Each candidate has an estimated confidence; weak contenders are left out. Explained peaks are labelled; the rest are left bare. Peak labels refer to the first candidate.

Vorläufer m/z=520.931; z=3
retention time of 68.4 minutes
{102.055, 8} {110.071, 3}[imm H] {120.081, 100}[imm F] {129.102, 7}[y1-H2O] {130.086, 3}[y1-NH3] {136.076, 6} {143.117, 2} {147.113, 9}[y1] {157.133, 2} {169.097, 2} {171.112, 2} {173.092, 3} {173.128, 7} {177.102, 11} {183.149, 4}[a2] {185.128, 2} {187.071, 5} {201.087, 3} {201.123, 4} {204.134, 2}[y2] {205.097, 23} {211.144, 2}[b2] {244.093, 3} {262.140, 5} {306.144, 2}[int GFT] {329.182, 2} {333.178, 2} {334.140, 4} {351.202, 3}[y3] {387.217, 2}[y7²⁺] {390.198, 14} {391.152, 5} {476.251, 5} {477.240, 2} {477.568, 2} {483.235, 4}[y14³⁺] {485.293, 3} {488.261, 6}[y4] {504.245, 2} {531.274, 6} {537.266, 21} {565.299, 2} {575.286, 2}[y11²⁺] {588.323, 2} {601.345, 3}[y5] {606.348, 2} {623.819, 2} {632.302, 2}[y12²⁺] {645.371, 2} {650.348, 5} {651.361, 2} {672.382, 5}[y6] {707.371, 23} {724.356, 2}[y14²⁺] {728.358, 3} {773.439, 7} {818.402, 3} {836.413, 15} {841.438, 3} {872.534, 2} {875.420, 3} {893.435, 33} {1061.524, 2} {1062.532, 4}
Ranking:
- LPSNN[+0.9840]GGFTAIHFGK [0.90]
Modified residues: deamidation on N5 | Theoretical neutral mass: 1559.7732 Da | Cleavages seen: 11 of 14 | Observed mass: 1559.771 Da | Order taken from the database: N5-F8

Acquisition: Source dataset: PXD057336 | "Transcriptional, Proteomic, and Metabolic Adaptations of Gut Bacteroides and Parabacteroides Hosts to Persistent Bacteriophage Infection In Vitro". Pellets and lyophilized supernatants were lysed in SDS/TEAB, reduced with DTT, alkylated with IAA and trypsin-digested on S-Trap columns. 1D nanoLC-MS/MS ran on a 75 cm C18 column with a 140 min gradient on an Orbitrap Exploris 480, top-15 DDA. Protease used: trypsin. The measurements used Orbitrap Exploris 480 as the mass spectrometer and HCD for fragmentation.